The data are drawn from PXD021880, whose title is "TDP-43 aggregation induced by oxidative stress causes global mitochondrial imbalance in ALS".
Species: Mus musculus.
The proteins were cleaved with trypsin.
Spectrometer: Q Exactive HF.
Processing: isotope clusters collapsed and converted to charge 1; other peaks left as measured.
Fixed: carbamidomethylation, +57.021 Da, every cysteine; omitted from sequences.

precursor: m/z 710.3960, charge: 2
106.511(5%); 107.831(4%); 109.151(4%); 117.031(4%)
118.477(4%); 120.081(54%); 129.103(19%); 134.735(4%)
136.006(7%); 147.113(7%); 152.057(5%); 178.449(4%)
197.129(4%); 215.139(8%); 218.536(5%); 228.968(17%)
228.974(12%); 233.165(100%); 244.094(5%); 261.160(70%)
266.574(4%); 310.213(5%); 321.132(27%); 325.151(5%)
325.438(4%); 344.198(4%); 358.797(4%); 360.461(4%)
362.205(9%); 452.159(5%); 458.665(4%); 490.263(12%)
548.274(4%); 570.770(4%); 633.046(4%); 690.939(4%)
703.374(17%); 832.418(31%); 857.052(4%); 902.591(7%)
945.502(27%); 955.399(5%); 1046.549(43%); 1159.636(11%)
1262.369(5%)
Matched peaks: 147.113 [y1 +K], 362.205 [y3 +SQ], 490.263 [y4 +Q], 703.374 [y6 +NV], 832.418 [y7 +E], 945.502 [y8 +L], 1046.549 [y9 +T], 1159.636 [y10 +L], 261.160 [b2 +IF], 129.103 [y1-H2O], 233.165 [a2], 197.129 [int(LT-H2O)], 215.139 [int(LT)], 244.094 [int(EN)], 120.081 [imm F]
Sequence: IFLTLENVQSQK [99%]
PTMs: none
Chemical formula: C64H106N16O20
Monoisotopic mass: 1418.7769 Da
Precursor mass error: +0.4 ppm
Share of listed intensity explained: 70%
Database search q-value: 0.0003
Protein match: Zinc finger BED domain-containing protein 6 (Zbed6, D2EAC2)